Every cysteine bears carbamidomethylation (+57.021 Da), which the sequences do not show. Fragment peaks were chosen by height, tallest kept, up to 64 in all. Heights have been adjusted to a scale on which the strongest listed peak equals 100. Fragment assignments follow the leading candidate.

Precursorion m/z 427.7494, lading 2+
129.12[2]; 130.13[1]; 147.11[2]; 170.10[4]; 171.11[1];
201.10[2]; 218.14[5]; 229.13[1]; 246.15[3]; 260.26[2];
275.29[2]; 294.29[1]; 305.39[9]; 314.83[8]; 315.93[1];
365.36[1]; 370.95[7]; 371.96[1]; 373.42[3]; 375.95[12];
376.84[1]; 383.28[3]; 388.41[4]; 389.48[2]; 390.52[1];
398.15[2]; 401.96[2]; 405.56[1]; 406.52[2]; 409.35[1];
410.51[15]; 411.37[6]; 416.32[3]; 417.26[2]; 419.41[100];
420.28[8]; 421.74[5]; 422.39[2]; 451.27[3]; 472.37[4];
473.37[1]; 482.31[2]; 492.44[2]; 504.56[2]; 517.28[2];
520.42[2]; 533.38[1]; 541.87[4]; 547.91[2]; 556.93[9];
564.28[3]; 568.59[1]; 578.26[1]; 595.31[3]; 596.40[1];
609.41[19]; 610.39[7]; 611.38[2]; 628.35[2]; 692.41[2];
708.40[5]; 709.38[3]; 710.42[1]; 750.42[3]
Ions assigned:
y5+	609.41
y5++	305.39
y5+ 13C	610.39
y6++	370.95
b6+	708.40
a2+	218.14
y4+	472.37
y3+	373.42
b2+	246.15
b3+	383.28
b6+ 13C	709.38
b5+	595.31
y1+	147.11
y2+	260.26
y1-H2O+	129.12
y4+ 13C	473.37
b5+ 13C	596.40
Putative IDs:
#1 NMHVLLK - confident, 99%
Chemical formula: C38H67N11O9S | Precursor mass error: -0.2 ppm | Matched intensity: 25%

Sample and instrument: The sample was taken from Magallana gigas. Conditions of this sample: material: gill mitochondria; extract: phosphoprotein-enriched mitochondrial proteins. The enzyme used for digestion was trypsin. MS2 resolution: low (0.5 m/z tolerance).